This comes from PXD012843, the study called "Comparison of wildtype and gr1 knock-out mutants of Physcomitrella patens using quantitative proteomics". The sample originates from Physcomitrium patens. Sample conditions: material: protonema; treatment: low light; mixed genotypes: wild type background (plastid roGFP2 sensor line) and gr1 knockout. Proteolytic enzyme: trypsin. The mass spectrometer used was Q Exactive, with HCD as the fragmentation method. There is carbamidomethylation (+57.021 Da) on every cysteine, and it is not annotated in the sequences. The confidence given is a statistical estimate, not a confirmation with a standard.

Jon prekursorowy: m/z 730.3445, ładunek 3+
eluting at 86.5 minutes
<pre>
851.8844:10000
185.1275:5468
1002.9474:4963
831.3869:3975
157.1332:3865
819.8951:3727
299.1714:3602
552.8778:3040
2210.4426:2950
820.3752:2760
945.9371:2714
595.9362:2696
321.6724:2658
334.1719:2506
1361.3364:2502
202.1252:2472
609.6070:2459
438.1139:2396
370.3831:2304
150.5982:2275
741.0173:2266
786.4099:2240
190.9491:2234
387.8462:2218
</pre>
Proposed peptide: LANSTPM[+15.9949]NELRDPEEDSVR
P(correct): 60%
Matched peaks: {"y_14++": 851.8844, "b_2": 185.1275, "y_17++": 1002.9474, "y_7": 831.3869, "a_2": 157.1332, "b_3": 299.1714, "y_16++": 945.9371}